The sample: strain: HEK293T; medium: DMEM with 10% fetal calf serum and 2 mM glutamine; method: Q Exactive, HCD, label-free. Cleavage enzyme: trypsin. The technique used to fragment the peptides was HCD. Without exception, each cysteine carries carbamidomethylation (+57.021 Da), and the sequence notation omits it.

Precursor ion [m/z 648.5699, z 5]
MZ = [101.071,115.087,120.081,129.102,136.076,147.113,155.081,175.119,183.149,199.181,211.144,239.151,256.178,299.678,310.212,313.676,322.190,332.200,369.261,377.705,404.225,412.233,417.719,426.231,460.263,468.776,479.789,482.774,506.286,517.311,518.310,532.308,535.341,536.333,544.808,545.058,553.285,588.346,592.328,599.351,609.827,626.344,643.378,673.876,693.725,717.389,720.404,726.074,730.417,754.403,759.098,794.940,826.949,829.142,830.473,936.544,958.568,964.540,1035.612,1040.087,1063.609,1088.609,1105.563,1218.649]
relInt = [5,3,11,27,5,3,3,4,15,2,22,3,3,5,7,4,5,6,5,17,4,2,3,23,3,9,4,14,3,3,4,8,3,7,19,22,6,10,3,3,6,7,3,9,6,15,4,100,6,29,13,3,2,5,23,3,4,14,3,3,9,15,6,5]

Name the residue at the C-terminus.
Arginine (R)

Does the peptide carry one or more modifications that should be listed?
None to report.

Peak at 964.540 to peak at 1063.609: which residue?
The gap comes to 99.069. The residue that fits is valine (V), residue mass 99.068.

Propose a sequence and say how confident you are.
VRLPCQPLVPGPELRPSAAELKLEALTQR
Conf.: almost certain, 99%

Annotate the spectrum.
Q immonium = 101.071, b2-NH3^2+ = 120.081, int. PG = 155.081, y1 = 175.119, int. LP-CO = 183.149, int. LP = 211.144, b2-NH3 = 239.151, b2 = 256.178, int. PLV = 310.212, b5^2+ = 313.676, b3 = 369.261, b6^2+ = 377.705, y3 = 404.225, int. RPSA = 412.233, b7-NH3^2+ = 417.719, b7^2+ = 426.231, y8^2+ = 479.789, b8^2+ = 482.774, y4 = 517.311, b9^2+ = 532.308, y9^2+ = 536.333, y5 = 588.346, y16^3+ = 599.351, b5 = 626.344, y19^3+ = 693.725, y6 = 717.389, y20^3+ = 726.074, b6 = 754.403, y21^3+ = 759.098, y23^3+ = 829.142, y7 = 830.473, a8 = 936.544, y8 = 958.568, b8 = 964.540, a9 = 1035.612, y19^2+ = 1040.087, b9 = 1063.609, y20^2+ = 1088.609

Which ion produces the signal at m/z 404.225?
The ion at m/z 404.225 is y3, corresponding to the last 3 residues (TQR), charge 1+.

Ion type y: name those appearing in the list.
y1, y3, y4, y5, y6, y7, y8, y9, y16, y19, y20, y21 and y23.

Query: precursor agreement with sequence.
The error is +3.4 ppm relative to the theoretical m/z of 648.5677.